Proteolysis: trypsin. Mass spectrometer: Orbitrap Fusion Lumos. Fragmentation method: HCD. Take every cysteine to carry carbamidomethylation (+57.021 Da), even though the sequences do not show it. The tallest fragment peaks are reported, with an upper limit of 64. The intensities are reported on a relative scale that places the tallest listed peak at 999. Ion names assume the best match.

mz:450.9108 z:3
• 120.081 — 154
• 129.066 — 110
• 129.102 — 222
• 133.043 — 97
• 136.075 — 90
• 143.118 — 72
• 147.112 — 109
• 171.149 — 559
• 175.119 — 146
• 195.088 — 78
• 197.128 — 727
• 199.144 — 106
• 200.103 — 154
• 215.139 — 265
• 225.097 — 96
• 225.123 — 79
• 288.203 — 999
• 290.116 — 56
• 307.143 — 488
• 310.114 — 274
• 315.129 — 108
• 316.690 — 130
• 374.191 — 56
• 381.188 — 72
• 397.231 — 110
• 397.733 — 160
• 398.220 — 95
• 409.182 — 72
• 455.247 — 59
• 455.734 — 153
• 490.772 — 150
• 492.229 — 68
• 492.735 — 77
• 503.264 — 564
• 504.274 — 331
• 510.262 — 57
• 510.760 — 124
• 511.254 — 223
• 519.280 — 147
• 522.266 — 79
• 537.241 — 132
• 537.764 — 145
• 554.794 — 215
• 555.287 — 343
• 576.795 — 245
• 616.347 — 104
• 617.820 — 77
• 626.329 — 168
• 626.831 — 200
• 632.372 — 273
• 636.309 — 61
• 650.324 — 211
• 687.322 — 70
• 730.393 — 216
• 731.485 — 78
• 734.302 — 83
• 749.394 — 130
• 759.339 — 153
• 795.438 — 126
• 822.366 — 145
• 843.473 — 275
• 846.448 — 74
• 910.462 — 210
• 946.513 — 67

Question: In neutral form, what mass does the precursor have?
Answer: Evaluating 3 × (m/z − 1.00728) gives 1349.711 Da.

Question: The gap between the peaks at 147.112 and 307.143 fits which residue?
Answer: The gap is 160.031, which matches cysteine (C) with carbamidomethylation, residue mass 160.031.

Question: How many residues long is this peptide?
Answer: It has 12 residues.

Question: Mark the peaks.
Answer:
- 147.11: y(1)
- 307.14: y(2)
- 503.26: y(4)
- 616.35: y(5)
- 730.39: y(6)
- 843.47: y(7)
- 490.77: y(8)^2+
- 519.28: y(9)^2+
- 576.80: y(10)^2+
- 626.33: y(11)^2+
- 199.14: b(2)
- 129.10: y(1)-H2O
- 290.12: y(2)-NH3
- 617.82: y(11)-NH3^2+
- 171.15: a(2)
- 310.11: internal DGH
- 409.18: internal VDGH
- 133.04: imm(C(cam))
- 626.83: y(11)^2+ isotope

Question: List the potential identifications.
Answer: VVDGHLNLPVCK
Estimated probability: 0.99
Other contenders: nothing close